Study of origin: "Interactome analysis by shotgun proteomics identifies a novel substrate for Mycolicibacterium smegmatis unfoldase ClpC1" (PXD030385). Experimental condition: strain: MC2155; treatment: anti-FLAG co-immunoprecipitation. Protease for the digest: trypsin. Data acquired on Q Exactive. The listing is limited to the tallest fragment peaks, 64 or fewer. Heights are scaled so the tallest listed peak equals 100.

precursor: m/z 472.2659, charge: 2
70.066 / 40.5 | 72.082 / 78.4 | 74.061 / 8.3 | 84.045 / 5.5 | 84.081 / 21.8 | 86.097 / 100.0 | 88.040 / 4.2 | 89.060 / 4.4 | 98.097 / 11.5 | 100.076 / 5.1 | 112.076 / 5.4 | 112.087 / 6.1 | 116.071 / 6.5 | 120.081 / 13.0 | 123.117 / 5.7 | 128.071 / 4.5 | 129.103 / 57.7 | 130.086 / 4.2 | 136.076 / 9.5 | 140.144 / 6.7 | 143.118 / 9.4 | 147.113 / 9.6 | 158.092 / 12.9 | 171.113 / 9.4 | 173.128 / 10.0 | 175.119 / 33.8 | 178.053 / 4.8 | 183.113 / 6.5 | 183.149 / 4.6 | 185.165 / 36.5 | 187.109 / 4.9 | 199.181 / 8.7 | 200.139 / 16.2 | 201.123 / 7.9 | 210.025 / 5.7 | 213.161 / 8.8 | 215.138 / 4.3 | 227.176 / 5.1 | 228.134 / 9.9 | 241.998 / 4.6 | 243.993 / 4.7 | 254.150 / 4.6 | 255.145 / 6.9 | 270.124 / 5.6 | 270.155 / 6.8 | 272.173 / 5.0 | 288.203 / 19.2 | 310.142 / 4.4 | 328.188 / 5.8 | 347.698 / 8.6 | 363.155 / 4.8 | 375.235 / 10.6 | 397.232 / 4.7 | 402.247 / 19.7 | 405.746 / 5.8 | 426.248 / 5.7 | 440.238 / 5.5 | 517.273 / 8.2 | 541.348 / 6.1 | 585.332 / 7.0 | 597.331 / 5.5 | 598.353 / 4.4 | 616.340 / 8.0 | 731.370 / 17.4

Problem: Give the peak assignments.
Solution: 175.119 y1 +R | 402.247 y4 +GAV | 517.273 y5 +D | 616.340 y6 +V | 731.370 y7 +D | 213.161 b2 +VL | 328.188 b3 +D | 158.092 y1-NH3 | 185.165 a2 | 143.118 int(AV-CO) | 171.113 int(AV) | 228.134 int(GAV) | 72.082 Imm-V | 86.097 Imm-L/I | 88.040 Imm-D | 112.087 Imm-R-NH3

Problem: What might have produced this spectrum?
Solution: VLDVDGAVR, probability 99%

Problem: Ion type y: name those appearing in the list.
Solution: y1, y4, y5, y6 and y7.

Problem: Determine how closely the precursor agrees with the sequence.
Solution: The calculated value is m/z 472.2640, and the resulting error is +4.0 ppm.

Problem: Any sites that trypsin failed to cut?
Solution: Missed sites: 0.